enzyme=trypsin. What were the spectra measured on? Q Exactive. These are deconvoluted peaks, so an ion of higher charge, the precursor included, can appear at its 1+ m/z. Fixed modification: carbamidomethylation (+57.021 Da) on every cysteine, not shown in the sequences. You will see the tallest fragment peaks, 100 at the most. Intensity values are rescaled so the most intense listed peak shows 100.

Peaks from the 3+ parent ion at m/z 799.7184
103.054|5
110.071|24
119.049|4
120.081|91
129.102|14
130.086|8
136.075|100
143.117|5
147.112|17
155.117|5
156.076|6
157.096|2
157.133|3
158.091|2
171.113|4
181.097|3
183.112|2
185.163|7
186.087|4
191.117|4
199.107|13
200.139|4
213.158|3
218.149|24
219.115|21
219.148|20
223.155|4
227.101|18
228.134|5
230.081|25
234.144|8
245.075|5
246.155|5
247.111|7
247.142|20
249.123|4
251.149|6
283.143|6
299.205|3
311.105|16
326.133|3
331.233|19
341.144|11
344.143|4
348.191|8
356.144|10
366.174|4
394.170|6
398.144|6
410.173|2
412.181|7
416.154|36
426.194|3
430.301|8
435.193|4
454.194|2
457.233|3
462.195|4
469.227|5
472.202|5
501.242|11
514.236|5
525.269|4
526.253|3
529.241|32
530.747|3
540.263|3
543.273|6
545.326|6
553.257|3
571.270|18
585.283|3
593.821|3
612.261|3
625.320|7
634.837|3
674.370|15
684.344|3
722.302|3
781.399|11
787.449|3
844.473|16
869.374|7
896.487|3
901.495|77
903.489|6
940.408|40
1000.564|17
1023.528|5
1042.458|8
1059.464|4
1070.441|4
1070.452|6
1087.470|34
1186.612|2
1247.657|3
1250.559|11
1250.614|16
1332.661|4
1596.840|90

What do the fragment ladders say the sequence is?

The precursor, m/z 799.7184 with charge state 3+, has neutral mass 2396.133 Da.

y series (read from the C-terminus; start 19.018, water plus a proton):
y1 147.112: +128.094 = K
y2 218.149: +71.037 = A
y3 331.233: +113.084 = L/I
y4 430.301: +99.068 = V
y5 545.326: +115.025 = D
y6 674.370: +129.044 = E
y7 787.449: +113.079 = L/I
y8 844.473: +57.024 = G
y9 901.495: +57.022 = G
y10 1000.564: +99.069 = V
Interval from the last y ion to the full peptide (MH+): 1396.58 = a stretch that the mass alone does not identify

b-ion ladder, read starting at the N-terminus, from a single proton (1.007):
b 416.154: +415.147 = a stretch that the mass alone does not identify
b 529.241: +113.087 = L/I
b 869.374: +340.133 = a stretch that the mass alone does not identify
b 940.408: +71.034 = A
b 1087.470: +147.062 = F

b 1087.470 plus y 1000.564 differs from the neutral mass plus two protons by 310.11 = a gap consistent with F + Y, or M(+15.99) + Y

Reading, N- to C-terminus: [gap 415.147]L[gap 340.133]AF[gap 310.11]VGGLEDVLAK (unresolved stretches are given as masses). L stands for leucine or isoleucine, which have the same mass.

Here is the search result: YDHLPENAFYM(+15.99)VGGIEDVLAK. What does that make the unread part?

415.147 = YDH (calculated 415.149)
340.133 = PEN (calculated 340.138)
310.11 = YM(+15.99) (calculated 310.099)
The peptide's calculated mass is 2396.136 Da.

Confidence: 99%
What each peak is: 110.071 is imm H | 120.081 is imm F | 129.102 is y1-H2O | 130.086 is y1-NH3 | 136.075 is imm Y | 143.117 is int. GI-CO | 147.112 is y1 | 157.096 is int. VG | 158.091 is int. NA-CO | 171.113 is int. GI | 185.163 is int. VL-CO | 186.087 is int. NA | 199.107 is int. PE-CO | 200.139 is y2-H2O | 213.158 is int. VL | 218.149 is y2 | 219.115 is int. M(+15.99)V-CO | 223.155 is int. HL-CO | 227.101 is int. PE | 228.134 is int. GGI | 245.075 is int. ED | 247.111 is int. M(+15.99)V | 251.149 is int. HL | 311.105 is int. YM(+15.99) | 326.133 is int. EDV-H2O | 331.233 is y3 | 341.144 is int. PEN | 344.143 is int. EDV | 366.174 is int. DHL | 398.144 is b3-H2O | 410.173 is int. YM(+15.99)V | 412.181 is int. PENA | 416.154 is b3 | 430.301 is y4 | 435.193 is b7^2 | 462.195 is b8-NH3^2 | 501.242 is a4 | 529.241 is b4 | 545.326 is y5 | 674.370 is y6 | 787.449 is y7 | 844.473 is y8 | 869.374 is b7 | 901.495 is y9 | 940.408 is b8 | 1000.564 is y10 | 1070.452 is b9-NH3 | 1087.470 is b9